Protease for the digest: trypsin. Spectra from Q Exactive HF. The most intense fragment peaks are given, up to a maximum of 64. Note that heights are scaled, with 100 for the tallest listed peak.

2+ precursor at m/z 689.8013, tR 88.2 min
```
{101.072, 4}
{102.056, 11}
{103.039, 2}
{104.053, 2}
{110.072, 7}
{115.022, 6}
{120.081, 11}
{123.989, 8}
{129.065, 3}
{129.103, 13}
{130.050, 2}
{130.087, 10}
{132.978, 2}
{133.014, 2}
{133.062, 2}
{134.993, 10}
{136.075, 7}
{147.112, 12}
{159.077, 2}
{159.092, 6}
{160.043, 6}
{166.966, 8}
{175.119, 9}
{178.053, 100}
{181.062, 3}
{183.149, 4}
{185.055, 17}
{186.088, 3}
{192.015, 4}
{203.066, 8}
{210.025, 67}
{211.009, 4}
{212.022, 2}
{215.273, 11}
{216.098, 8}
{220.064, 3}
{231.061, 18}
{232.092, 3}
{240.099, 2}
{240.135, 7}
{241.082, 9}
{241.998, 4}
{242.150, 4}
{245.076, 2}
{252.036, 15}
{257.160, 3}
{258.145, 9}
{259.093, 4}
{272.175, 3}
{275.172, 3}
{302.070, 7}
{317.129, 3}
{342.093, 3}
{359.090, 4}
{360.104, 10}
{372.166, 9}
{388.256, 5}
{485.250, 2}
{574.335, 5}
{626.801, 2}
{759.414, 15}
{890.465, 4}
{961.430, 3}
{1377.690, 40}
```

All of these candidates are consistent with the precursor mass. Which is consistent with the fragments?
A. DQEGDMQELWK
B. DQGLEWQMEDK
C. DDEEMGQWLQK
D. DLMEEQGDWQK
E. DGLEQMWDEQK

Best fit: C

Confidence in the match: confident
Identified fragments:
mz,ion
101.07,Q immonium
102.06,E immonium
104.05,M immonium
129.10,y1-H2O
130.09,y1-NH3
147.11,y1
159.09,W immonium
203.07,a2
231.06,b2
257.16,y2-H2O
258.15,y2-NH3
275.17,y2
342.09,b3-H2O
360.10,b3
388.26,y3
574.34,y4
759.41,y6